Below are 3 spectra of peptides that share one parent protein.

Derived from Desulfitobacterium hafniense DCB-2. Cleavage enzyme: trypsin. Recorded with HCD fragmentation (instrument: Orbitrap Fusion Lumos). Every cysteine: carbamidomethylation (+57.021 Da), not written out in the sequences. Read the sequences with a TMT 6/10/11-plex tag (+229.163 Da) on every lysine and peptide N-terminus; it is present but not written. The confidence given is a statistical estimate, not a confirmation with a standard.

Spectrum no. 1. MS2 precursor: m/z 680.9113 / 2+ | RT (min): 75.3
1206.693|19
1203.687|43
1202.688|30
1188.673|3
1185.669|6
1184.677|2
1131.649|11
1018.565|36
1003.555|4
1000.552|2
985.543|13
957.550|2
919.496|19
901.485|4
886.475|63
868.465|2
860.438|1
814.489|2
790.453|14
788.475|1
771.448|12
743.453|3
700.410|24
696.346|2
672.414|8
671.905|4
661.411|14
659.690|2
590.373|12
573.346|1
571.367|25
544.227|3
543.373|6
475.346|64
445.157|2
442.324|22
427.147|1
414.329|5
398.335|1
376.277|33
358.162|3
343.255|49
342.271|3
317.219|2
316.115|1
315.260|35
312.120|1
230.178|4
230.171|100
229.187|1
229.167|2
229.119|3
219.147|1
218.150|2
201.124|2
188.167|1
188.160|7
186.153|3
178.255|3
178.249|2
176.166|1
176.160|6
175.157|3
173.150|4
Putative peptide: IVEEADVK - 99%
Peak assignments: 201.124 (int VE-28); 229.119 (int VE); 230.171 (tag ion); 315.260 (a1); 316.115 (int EAD); 343.255 (b1); 358.162 (int VEE); 376.277 (y1); 414.329 (a2); 442.324 (b2); 445.157 (int EEAD); 475.346 (y2); 543.373 (a3); 571.367 (b3); 573.346 (y3-17); 590.373 (y3); 661.411 (y4); 671.905 (precursor-18^2+); 672.414 (a4); 700.410 (b4); 743.453 (a5); 771.448 (b5); 790.453 (y5); 868.465 (b6-18); 886.475 (b6); 901.485 (y6-18); 919.496 (y6); 957.550 (a7); 985.543 (b7); 1000.552 (y7-18); 1018.565 (y7)

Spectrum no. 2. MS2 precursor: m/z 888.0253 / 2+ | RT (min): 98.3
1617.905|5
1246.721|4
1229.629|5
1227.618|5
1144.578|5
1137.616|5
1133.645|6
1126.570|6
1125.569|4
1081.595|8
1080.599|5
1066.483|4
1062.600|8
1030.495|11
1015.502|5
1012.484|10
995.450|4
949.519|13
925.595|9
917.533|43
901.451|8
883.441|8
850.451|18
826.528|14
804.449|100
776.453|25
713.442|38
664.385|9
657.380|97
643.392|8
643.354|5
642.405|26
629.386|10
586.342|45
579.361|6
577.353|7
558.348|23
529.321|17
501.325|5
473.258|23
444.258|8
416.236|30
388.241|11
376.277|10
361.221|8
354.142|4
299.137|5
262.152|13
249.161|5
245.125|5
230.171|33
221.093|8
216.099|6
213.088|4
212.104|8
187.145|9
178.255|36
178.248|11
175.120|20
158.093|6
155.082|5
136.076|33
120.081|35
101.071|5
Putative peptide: GEILAIVGESGSGK - 99%
Peak assignments: 230.171 (tag ion); 376.277 (y1); 388.241 (a2); 416.236 (b2); 501.325 (a3); 529.321 (b3); 577.353 (y4); 642.405 (b4); 664.385 (y5); 713.442 (b5); 826.528 (b6); 850.451 (y7); 925.595 (b7); 949.519 (y8); 1062.600 (y9); 1133.645 (y10); 1246.721 (y11)

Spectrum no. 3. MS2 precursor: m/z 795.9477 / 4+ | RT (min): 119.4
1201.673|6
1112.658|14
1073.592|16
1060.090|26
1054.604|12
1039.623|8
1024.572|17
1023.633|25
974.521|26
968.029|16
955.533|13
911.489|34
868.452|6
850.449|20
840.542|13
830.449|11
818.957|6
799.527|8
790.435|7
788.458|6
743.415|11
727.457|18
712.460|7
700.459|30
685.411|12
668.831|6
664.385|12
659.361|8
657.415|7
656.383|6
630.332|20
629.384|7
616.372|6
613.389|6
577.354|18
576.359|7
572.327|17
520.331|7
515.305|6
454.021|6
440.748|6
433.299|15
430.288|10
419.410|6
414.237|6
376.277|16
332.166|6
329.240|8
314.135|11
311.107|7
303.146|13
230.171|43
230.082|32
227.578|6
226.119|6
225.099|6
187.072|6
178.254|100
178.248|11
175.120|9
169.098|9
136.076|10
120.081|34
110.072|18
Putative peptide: AVDDISFSVDKGEILAIVGESGSGK - 99%
Peak assignments: 120.081 (Imm-F); 230.171 (tag ion); 376.277 (y1); 433.299 (y2); 515.305 (b3); 520.331 (y3); 577.354 (y4); 629.384 (int VDKG); 630.332 (b4); 657.415 (int KGEI); 659.361 (int DKGE); 664.385 (y5); 743.415 (b5); 830.449 (b6); 850.449 (y7); 911.489 (b13^2+); 968.029 (b14^2+); 1024.572 (b15^2+); 1060.090 (b16^2+)

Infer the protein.
Oligopeptide/dipeptide ABC transporter, ATPase subunit (Dhaf_0456, B8G200).

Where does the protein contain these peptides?
AVDDISFSVDKGEILAIVGESGSGK (21-45), GEILAIVGESGSGK (32-45), IVEEADVK (231-238).

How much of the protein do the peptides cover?
Coverage = 33/332 residues = 10%.